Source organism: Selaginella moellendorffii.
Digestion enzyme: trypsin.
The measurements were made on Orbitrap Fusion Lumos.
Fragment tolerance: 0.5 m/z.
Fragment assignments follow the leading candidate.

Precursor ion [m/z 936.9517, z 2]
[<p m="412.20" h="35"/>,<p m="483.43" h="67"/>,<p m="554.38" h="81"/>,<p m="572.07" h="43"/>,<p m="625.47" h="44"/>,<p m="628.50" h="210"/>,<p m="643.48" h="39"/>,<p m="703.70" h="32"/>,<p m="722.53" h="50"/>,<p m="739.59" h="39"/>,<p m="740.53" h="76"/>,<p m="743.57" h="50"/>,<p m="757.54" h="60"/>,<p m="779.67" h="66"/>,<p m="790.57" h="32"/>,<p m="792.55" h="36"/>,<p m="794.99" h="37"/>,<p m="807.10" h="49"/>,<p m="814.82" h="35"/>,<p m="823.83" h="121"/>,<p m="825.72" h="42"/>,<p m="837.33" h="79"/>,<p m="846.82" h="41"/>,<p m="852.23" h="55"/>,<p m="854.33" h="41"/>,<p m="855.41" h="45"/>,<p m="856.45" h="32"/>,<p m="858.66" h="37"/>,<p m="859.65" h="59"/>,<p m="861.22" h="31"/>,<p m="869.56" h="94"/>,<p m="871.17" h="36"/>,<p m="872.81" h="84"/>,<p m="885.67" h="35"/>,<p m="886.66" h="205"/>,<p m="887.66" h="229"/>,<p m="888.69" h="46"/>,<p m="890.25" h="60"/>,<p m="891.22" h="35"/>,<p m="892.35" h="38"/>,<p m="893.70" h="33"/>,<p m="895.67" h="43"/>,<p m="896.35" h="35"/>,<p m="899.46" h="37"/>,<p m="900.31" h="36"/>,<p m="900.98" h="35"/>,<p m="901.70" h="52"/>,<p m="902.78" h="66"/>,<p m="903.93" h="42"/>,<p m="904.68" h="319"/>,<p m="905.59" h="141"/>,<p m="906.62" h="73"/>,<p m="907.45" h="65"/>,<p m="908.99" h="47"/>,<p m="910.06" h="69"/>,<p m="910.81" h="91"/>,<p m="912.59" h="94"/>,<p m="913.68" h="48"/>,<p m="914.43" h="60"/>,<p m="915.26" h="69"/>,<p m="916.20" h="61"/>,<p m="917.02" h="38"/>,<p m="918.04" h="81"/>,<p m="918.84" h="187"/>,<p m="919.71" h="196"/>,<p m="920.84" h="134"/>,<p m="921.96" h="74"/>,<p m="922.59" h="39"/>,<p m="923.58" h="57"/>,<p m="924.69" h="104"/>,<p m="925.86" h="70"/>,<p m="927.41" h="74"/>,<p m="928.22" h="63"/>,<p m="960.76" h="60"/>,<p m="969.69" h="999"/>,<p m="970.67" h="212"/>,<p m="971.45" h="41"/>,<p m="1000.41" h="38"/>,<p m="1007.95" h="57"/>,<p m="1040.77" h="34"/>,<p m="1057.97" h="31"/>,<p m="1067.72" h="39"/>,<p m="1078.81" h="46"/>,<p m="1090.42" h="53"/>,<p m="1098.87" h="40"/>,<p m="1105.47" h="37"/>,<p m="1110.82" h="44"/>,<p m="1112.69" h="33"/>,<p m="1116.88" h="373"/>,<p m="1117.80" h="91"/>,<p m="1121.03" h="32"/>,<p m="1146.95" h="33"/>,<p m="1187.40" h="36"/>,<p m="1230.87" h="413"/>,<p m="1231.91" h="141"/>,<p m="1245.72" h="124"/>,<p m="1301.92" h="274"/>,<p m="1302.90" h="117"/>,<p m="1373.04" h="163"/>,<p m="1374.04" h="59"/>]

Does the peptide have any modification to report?
No modifications to list.

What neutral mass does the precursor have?
1871.889 Da, found by subtracting 1.00728 from the m/z and multiplying the difference by 2.

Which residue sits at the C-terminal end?
K, lysine.

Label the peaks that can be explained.
b6-H2O 483.43, b7-H2O 554.38, b8-H2O 625.47, y6 628.50, b8 643.48, b9-H2O 739.59, b9-NH3 740.53, y7 743.57, b9 757.54, y8 872.81, b10-H2O 886.66, b10-NH3 887.66, b10-NH3 isotope 888.69, b10 904.68, b10 isotope 905.59, y9 969.69, y9 isotope 970.67, y10-H2O 1098.87, b12-H2O 1112.69, y10 1116.88, y10 isotope 1117.80, y11 1230.87, y11 isotope 1231.91, b13 1245.72, y12 1301.92, y12 isotope 1302.90, y13 1373.04, y13 isotope 1374.04

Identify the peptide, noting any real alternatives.
1. SIDGGAAANFPEDPELAAK (99%)